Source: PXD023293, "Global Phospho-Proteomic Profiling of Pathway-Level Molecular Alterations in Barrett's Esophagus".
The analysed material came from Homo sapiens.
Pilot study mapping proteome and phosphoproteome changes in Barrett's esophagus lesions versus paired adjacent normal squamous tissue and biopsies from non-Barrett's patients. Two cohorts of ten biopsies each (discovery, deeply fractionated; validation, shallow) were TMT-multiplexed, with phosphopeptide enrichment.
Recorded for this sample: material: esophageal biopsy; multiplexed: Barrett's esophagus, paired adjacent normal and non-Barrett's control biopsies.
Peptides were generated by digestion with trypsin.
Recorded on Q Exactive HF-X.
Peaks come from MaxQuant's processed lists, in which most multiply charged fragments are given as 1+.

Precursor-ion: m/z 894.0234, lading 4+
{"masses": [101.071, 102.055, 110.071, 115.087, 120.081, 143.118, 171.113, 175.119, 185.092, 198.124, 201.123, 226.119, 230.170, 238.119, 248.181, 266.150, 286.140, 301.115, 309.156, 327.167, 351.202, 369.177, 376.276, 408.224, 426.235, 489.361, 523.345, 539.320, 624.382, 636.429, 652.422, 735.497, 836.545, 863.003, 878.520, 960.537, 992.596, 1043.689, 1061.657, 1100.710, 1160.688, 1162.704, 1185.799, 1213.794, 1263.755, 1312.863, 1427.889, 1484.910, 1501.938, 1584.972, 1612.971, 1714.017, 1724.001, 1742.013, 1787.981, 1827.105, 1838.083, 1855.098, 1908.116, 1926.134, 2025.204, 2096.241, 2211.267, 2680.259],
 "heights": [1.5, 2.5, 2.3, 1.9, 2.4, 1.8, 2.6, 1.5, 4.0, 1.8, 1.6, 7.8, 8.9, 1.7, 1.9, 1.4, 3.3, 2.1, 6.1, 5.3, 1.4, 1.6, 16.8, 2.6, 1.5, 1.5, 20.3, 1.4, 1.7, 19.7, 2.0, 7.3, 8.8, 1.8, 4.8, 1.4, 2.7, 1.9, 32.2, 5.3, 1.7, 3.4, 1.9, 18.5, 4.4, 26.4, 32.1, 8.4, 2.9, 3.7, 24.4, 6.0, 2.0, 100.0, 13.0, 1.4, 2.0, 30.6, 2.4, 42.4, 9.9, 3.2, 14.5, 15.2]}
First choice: (+229.16)-TLK(+229.16)ELGLVDGQELAVADVTTPQTVLFK(+229.16), probability 0.99
Mods: a TMT 6/10/11-plex tag on the N-terminus, a TMT 6/10/11-plex tag on K3 and a TMT 6/10/11-plex tag on K27
Formula: C154[13C]12H277N34[15N]3O48
Backbone bonds with an ion: 21 of 26
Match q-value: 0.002
Protein's organism: Homo sapiens
Observed mass: 3572.064 Da
Order not shown by the fragments: T1-L5, P21-Q22
Ions assigned: immonium Q at 101.071; immonium E at 102.055; immonium F at 120.081; LG-CO internal at 143.118; LG internal at 171.113; PQ-CO internal at 198.124; VT internal at 201.123; PQ internal at 226.119; intact tag at 230.170; VAD internal at 286.140; DGQ internal at 301.115; TPQ-H2O internal at 309.156; TPQ internal at 327.167; y1 at 376.276; PQTV internal at 426.235; y2 at 523.345; PQTVL internal at 539.320; y3 at 636.429; y4 at 735.497; y5 at 836.545; b12-NH3 2+ at 863.003; b5 at 1043.689; y7 at 1061.657; b6 at 1100.710; y8 at 1162.704; a7 at 1185.799; b7 at 1213.794; y9 at 1263.755; b8 at 1312.863; b9 at 1427.889; b10 at 1484.910; a11 at 1584.972; b11 at 1612.971; a12 at 1714.017; b12-H2O at 1724.001; b12 at 1742.013; a13 at 1827.105; b13-NH3 at 1838.083; b13 at 1855.098; b14-H2O at 1908.116; b14 at 1926.134; b15 at 2025.204; b16 at 2096.241; b17 at 2211.267